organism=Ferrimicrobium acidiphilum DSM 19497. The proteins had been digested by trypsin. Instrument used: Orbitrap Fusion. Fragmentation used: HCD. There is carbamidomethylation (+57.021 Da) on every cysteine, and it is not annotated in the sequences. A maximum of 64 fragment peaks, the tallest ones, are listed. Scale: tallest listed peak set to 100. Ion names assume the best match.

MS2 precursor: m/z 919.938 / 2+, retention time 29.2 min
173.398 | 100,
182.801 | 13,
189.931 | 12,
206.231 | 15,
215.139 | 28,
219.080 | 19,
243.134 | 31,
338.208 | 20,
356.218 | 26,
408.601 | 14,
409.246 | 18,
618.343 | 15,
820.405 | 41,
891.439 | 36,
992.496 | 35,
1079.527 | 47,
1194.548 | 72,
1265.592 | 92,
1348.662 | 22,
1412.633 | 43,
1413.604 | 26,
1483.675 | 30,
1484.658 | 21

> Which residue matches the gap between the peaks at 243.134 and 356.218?
Observed 113.084, residue mass 113.084, matched to leucine or isoleucine (L/I).

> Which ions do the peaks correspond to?
y6 at 618.34 | y8 +SN[Deamidated] at 820.41 | y9 +A at 891.44 | y10 +T at 992.50 | y11 +S at 1079.53 | y12 +D at 1194.55 | y13 +A at 1265.59 | y14 +M[Oxidation] at 1412.63 | y15 +A at 1483.68 | b2 +EI at 243.13 | b3 +L at 356.22 | b3-H2O at 338.21 | b4-H2O at 409.25 | a2 at 215.14 | internal-AM[Oxidation] at 219.08

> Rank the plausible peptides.
EILAM[Oxidation]ADSTASN[Deamidated]TVEAAK (0.95)

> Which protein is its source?
Cell wall synthesis protein Wag31 (FEAC_18950, A0A0D8FTG4), residues 150 to 167.

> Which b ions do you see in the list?
b2 and b3.

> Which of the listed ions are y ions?
y6, y8, y9, y10, y11, y12, y13, y14 and y15.

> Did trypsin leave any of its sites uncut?
None.